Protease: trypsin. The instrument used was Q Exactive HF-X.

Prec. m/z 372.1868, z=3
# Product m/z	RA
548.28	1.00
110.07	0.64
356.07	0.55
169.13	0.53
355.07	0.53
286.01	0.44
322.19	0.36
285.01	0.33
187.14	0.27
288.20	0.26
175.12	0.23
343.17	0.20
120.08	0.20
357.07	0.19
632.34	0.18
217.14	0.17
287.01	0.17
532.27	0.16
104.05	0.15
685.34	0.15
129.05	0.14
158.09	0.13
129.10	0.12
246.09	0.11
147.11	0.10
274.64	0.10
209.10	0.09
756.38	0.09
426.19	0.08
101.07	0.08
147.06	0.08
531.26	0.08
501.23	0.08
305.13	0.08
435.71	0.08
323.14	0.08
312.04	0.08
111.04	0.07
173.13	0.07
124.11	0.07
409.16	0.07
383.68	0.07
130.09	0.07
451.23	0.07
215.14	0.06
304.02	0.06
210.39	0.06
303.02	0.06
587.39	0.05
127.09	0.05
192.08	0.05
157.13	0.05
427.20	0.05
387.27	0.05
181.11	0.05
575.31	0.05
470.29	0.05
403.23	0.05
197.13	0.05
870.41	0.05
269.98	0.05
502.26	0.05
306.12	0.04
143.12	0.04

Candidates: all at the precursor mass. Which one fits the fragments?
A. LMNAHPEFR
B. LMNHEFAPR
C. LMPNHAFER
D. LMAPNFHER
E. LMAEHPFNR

(A)

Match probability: 0.99
Annotated peaks: 175.12 y(1); 322.19 y(2); 451.23 y(3); 548.28 y(4); 274.64 y(4)^2; 685.34 y(5); 343.17 y(5)^2; 756.38 y(6); 870.41 y(7); 435.71 y(7)^2; 501.23 y(8)^2; 158.09 y(1)-NH3; 531.26 y(4)-NH3; 427.20 y(7)-NH3^2; 217.14 a(2); 323.14 int NAH; 104.05 immonium M; 110.07 immonium H; 120.08 immonium F